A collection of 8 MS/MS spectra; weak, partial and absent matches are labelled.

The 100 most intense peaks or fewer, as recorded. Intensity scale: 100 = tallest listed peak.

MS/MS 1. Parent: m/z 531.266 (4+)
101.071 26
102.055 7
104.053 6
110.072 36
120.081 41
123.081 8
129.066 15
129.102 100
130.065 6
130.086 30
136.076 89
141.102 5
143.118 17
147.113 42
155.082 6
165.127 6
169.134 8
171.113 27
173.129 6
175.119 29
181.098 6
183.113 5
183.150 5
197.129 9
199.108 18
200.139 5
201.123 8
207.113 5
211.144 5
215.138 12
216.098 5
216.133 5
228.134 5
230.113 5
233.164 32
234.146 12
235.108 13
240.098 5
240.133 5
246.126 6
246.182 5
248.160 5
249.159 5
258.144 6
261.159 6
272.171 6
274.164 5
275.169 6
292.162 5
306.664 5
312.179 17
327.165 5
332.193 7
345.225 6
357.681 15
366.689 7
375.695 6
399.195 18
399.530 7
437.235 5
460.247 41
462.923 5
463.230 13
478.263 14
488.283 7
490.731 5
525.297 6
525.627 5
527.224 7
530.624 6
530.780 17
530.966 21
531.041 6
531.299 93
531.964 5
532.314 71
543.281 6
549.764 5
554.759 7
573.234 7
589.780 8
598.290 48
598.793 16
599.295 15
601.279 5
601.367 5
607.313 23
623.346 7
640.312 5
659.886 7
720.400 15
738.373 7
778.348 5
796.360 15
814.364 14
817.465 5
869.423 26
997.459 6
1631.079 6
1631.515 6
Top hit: M(+15.99)LEHLSSLPTQMDYKGQK (prob. 0.99)
Chemical formula: C91H148N24O30S2; Cleavages seen: 12 of 17
Annotation:
imm(Q) 101.071
imm(E) 102.055
imm(M) 104.053
imm(H) 110.072
y1-H2O 129.102
y1-NH3 130.086
imm(Y) 136.076
y1 147.113
b2-CH4SO 197.129
y2-NH3 258.144
y2 275.169
y5²⁺ 312.179
internal PTQ 327.165
y3 332.193
y10³⁺ 399.195
y10³⁺ M+1 399.530
b4-CH4SO 463.230
y8-NH3²⁺ 490.731
b4 527.224
y9²⁺ 549.764
internal PTQMD 573.234
y10-NH3²⁺ 589.780
y10²⁺ 598.290
y10²⁺ M+1 598.793
y10²⁺ M+2 599.295
y5 623.346
b5 640.312
y6 738.373
b7-H2O 796.360
b7 814.364
y7 869.423
y8 997.459

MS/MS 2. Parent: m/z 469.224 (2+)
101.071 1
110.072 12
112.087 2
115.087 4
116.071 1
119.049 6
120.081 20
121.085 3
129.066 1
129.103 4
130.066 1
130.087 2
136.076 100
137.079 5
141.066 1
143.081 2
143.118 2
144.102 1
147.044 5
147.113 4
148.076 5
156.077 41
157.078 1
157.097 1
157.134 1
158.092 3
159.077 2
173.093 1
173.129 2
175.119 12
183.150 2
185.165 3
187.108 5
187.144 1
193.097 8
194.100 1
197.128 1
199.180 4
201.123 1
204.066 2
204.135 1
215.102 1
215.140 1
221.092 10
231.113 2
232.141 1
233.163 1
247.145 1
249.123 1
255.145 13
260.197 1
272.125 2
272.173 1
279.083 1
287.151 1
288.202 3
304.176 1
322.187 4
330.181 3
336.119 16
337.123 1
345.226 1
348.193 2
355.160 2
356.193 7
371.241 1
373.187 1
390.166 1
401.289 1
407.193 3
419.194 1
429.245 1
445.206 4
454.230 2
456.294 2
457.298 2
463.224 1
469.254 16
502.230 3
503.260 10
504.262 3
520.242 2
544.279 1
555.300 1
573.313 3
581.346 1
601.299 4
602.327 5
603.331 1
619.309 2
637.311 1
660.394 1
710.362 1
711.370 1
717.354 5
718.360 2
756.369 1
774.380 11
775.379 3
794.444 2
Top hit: YGDVFTVH (prob. 0.99)
Chemical formula: C44H60N10O13; Cleavages seen: 7 of 7
Annotation:
imm(H) 110.072
imm(F) 120.081
imm(F) M+1 121.085
imm(Y) 136.076
imm(Y) M+1 137.079
y1 156.077
y1 M+1 157.078
internal TV-CO 173.129
internal DV-CO 187.108
a2 193.097
a2 M+1 194.100
internal TV 201.123
internal DV 215.102
b2 221.092
internal FT-H2O 231.113
internal VF 247.145
internal FT 249.123
y2 255.145
internal GDV 272.125
internal VFT-H2O 330.181
b3 336.119
b3 M+1 337.123
internal VFT 348.193
y3 356.193
internal GDVF 419.194
y4 503.260
y4 M+1 504.262
y5 602.327
y5 M+1 603.331
y6 717.354
y6 M+1 718.360
y7-H2O 756.369
y7 774.380
y7 M+1 775.379

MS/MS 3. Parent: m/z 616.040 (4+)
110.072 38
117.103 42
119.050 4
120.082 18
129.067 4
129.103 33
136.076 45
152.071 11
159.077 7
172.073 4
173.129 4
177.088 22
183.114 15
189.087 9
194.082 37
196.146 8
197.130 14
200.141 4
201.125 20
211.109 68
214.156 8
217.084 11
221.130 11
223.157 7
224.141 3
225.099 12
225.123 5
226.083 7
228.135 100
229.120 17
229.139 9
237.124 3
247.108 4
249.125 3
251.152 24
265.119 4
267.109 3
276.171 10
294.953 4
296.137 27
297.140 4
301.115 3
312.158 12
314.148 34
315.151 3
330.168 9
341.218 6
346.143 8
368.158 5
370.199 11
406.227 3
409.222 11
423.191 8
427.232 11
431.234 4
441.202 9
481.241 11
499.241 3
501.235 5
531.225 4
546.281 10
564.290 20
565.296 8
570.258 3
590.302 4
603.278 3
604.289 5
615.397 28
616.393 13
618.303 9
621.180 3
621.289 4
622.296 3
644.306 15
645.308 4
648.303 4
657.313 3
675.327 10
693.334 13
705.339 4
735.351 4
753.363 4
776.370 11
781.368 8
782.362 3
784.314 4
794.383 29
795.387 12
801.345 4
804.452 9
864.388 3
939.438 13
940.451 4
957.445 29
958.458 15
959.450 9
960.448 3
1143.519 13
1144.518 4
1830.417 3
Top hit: VQIDTFKQNEN(+0.98)GEYTEHLHSA (prob. 0.75); or VQIDTFKQN(+0.98)ENGEYTEHLHSA (prob. 0.15); or VQIDTFKQ(+0.98)NENGEYTEHLHSA (prob. 0.05)
Annotation (first sequence):
imm(H) 110.072
imm(F) 120.082
imm(Y) 136.076
y2-H2O 159.077
y2 177.088
internal DT-CO 189.087
a2 200.141
internal ID-CO 201.125
b2-NH3 211.109
internal DT 217.084
internal TF-CO 221.130
internal HL-CO 223.157
internal HS 225.099
b2 228.135
internal ID 229.120
b2 M+1 229.139
internal YT-CO 237.124
internal YT-H2O 247.108
internal TF 249.125
internal HL 251.152
internal YT 265.119
internal EH 267.109
internal FK 276.171
y3-H2O 296.137
y3-H2O M+1 297.140
internal IDT-H2O 312.158
y3 314.148
y3 M+1 315.151
internal IDT 330.168
b3 341.218
internal TEH 368.158
y4-H2O 409.222
y4 427.232
internal TEHL 481.241
internal YTEH 531.225
y5-H2O 546.281
y5 564.290
y5 M+1 565.296
y6-H2O 675.327
y6 693.334
y7-H2O 776.370
y7 794.383
y7 M+1 795.387
y8-H2O 939.438
y8 957.445
y10 1143.519
y10 M+1 1144.518

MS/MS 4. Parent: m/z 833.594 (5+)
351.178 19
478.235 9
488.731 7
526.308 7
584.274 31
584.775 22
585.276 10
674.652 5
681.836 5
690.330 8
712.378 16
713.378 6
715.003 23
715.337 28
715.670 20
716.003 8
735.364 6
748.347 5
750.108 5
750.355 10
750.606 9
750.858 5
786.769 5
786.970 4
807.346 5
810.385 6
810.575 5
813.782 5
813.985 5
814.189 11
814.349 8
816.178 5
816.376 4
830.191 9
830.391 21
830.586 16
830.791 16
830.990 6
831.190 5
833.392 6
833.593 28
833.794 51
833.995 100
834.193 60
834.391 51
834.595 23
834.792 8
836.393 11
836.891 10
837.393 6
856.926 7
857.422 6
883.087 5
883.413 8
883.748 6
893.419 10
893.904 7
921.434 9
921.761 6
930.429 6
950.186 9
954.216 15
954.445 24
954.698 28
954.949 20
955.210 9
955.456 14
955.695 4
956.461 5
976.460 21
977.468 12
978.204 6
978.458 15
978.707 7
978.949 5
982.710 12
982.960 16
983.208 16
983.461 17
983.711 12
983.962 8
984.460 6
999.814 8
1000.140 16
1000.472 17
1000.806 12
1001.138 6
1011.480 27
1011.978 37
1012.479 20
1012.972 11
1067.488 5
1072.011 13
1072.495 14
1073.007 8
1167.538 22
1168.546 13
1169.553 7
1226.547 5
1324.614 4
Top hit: VHNPGHSHVHLPERN(+0.98)GHDPGRGHQDLDPDNEGELRHT (prob. 0.85); or anything else (prob. 0.15)
Chemical formula: C173H259N63O59; Cleavages seen: 8 of 36
Annotation:
b3 351.178
y8²⁺ 478.235
y4 526.308
y10²⁺ 584.274
y10²⁺ M+1 584.775
y10²⁺ M+2 585.276
b18³⁺ 674.652
y6 712.378
y6 M+1 713.378
y19³⁺ 715.003
y19³⁺ M+1 715.337
y19³⁺ M+2 715.670
y19³⁺ M+3 716.003
y36⁵⁺ 813.782
y36⁵⁺ M+1 813.985
y36⁵⁺ M+2 814.189
precursor-NH3⁵⁺ 830.191
precursor-NH3⁵⁺ M+1 830.391
precursor-NH3⁵⁺ M+2 830.586
precursor-NH3⁵⁺ M+3 830.791
precursor⁵⁺ 833.593
precursor⁵⁺ M+1 833.794
precursor⁵⁺ M+2 833.995
precursor⁵⁺ M+3 834.193
b15²⁺ 856.926
b15²⁺ M+1 857.422
b27³⁺ 999.814
b18²⁺ 1011.480
b18²⁺ M+1 1011.978
b18²⁺ M+2 1012.479
b18²⁺ M+3 1012.972
y19²⁺ 1072.011
y10 1167.538
y10 M+1 1168.546
y10 M+2 1169.553
y22²⁺ 1226.547

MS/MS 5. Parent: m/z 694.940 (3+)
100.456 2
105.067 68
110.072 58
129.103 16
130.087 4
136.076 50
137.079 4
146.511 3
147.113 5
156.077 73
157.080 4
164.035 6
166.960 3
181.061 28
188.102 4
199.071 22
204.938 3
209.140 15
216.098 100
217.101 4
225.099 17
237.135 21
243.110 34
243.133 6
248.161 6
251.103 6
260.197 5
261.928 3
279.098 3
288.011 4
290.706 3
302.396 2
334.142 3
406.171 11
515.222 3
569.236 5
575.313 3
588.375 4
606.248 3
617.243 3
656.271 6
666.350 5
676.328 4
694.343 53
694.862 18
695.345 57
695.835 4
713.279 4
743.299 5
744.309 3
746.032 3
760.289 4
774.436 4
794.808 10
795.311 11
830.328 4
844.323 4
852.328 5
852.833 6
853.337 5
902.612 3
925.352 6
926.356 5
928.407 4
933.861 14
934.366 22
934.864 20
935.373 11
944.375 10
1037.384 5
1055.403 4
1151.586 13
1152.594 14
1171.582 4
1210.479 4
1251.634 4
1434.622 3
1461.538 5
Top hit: SQYDYTDHQNSSSYYSH picked at isotope +1 (prob. 0.50); or SQYDYTDHQ(+0.98)NSSSYYSH (prob. 0.35); or anything else (prob. 0.15)
Annotation (first sequence):
imm(H) 110.072
imm(Y) 136.076
imm(Y) M+1 137.079
y1 156.077
y1 M+1 157.080
a2 188.102
b2-NH3 199.071
b2 216.098
b2 M+1 217.101
y2-H2O 225.099
y2 243.110
internal SY 251.103
internal YD 279.098
y3 406.171
y4 569.236
y5 656.271
y12²⁺ 713.279
y6 743.299
y13²⁺ 794.808
y13²⁺ M+1 795.311
y7 830.328
y14²⁺ 852.328
y14²⁺ M+1 852.833
y14²⁺ M+2 853.337
y15-NH3²⁺ 925.352
y15²⁺ 933.861
y15²⁺ M+1 934.366
y15²⁺ M+2 934.864
y15²⁺ M+3 935.373
y8 944.375
y9-NH3 1055.403

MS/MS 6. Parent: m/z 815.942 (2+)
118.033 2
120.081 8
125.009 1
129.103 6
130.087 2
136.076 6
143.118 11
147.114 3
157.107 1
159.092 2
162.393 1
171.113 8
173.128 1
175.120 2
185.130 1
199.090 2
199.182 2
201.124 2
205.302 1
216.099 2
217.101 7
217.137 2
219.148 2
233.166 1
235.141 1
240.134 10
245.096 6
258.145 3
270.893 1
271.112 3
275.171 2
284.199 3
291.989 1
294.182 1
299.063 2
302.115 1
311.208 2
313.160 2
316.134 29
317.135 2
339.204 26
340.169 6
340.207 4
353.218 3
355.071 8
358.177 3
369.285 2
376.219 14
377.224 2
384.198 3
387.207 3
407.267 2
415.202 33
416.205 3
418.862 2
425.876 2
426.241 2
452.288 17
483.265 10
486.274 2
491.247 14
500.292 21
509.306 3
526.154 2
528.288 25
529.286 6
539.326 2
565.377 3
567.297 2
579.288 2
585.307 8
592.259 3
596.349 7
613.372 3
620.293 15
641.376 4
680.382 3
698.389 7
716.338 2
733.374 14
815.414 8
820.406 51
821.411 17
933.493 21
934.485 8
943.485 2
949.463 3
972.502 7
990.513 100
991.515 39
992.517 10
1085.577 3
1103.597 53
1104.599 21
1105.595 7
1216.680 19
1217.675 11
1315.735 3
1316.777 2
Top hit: (+42.01)-IC(+57.02)VLLGISLEDTQK (prob. 0.99)
Chemical formula: C71H123N17O24S; Cleavages seen: 12 of 13
Annotation:
y1-H2O 129.103
y1-NH3 130.087
internal LG-CO 143.118
y1 147.114
internal LG 171.113
internal IS-CO 173.128
internal IS 201.124
y2-NH3 258.145
y2 275.171
internal LLG 284.199
b2 316.134
b2 M+1 317.135
y3 376.219
y3 M+1 377.224
a3 387.207
b3 415.202
b3 M+1 416.205
internal C(+57.02)VLL 486.274
y4 491.247
a4 500.292
b4 528.288
a5 613.372
y5 620.293
b5 641.376
b6-H2O 680.382
b6 698.389
y6-NH3 716.338
y6 733.374
y7 820.406
y7 M+1 821.411
y8 933.493
y9-H2O 972.502
y9 990.513
y9 M+1 991.515
y9 M+2 992.517
y10-H2O 1085.577
y10 1103.597
y10 M+1 1104.599
y10 M+2 1105.595
y11 1216.680
y11 M+1 1217.675
y12 1315.735

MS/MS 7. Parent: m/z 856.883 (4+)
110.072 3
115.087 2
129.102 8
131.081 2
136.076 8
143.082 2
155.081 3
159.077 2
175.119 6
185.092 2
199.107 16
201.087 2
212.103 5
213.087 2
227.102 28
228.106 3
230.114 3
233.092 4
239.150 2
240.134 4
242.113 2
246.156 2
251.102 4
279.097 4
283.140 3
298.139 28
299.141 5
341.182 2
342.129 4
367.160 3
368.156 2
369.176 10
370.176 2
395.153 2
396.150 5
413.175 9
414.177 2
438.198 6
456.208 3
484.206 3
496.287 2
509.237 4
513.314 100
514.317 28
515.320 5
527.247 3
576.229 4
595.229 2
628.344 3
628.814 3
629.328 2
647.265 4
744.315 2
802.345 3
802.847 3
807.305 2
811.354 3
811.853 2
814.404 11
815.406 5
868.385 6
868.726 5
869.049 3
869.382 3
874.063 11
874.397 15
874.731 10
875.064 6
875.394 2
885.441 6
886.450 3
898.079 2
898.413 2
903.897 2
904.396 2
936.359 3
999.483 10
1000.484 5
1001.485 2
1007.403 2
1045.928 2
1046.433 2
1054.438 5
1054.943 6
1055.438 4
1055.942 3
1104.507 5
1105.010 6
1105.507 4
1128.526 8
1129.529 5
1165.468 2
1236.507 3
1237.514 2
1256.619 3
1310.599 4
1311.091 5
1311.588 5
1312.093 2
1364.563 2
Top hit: YDPEAASAPGSGNPC(+57.02)HEASAAQKENAGEDPGLAR (prob. 0.99)
Chemical formula: C140H214N44O55S; Cleavages seen: 14 of 33
Annotation:
imm(H) 110.072
internal AA-CO 115.087
internal AS-CO 131.081
imm(Y) 136.076
internal AA 143.082
internal PG 155.081
internal AS 159.077
y1 175.119
internal DP-CO 185.092
internal PE-CO 199.107
internal EA 201.087
internal NP 212.103
internal DP 213.087
internal PE 227.102
internal PE M+1 228.106
internal AAS 230.114
internal PGS 242.113
y2 246.156
a2 251.102
b2 279.097
internal PEA 298.139
internal PEA M+1 299.141
internal DPE 342.129
internal PEAA 369.176
internal PEAA M+1 370.176
internal PGSGN 413.175
internal PGSGN M+1 414.177
internal PEAAS 456.208
y5-NH3 496.287
y5 513.314
y5 M+1 514.317
y5 M+2 515.320
internal PEAASA 527.247
b5 576.229
internal PC(+57.02)HEA 595.229
y6 628.344
y12²⁺ 628.814
b6 647.265
y8 814.404
y8 M+1 815.406
y26³⁺ 874.063
y26³⁺ M+1 874.397
y26³⁺ M+2 874.731
y26³⁺ M+3 875.064
y9 885.441
y9 M+1 886.450
y10 999.483
y10 M+1 1000.484
y10 M+2 1001.485
y21²⁺ 1104.507
y21²⁺ M+1 1105.010
y21²⁺ M+2 1105.507
y11 1128.526
y11 M+1 1129.529
y12 1256.619
y26²⁺ 1310.599
y26²⁺ M+1 1311.091
y26²⁺ M+2 1311.588
y26²⁺ M+3 1312.093

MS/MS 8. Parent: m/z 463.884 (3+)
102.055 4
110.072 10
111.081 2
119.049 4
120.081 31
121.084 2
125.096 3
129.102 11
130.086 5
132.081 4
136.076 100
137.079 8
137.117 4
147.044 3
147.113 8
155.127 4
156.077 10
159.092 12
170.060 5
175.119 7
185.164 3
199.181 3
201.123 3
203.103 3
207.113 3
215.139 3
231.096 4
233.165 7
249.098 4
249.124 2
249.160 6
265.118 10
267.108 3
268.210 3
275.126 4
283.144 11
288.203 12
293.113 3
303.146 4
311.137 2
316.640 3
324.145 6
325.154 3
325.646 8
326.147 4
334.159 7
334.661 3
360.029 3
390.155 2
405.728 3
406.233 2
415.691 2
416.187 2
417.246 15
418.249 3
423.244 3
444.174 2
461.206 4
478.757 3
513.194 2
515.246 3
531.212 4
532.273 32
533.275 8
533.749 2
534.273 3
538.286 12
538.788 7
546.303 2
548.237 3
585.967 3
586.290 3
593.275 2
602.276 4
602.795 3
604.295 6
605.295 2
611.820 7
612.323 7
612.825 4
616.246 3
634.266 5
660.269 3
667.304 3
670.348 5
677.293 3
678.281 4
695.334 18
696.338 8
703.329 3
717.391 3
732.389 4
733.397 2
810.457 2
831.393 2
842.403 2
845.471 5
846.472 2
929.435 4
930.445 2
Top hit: WHHSFYN(+0.98)ELR (prob. 0.99)
Chemical formula: C65H84N18O17; Cleavages seen: 9 of 9
Annotation:
imm(E) 102.055
imm(H) 110.072
imm(F) 120.081
imm(F) M+1 121.084
imm(Y) 136.076
imm(Y) M+1 137.079
imm(W) 159.092
y1 175.119
internal HH 275.126
internal FY-CO 283.144
y2 288.203
internal FY 311.137
b2 324.145
y3 417.246
y3 M+1 418.249
b3 461.206
internal SFYN(+0.98) 513.194
y4-NH3 515.246
y4 532.273
y4 M+1 533.275
y8²⁺ 533.749
b4 548.237
y9-H2O²⁺ 593.275
y9²⁺ 602.276
b5-H2O 677.293
y5 695.334
y5 M+1 696.338
y6 842.403
y7 929.435
y7 M+1 930.445

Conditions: Sample: Homo sapiens. The technique used to fragment the peptides was HCD.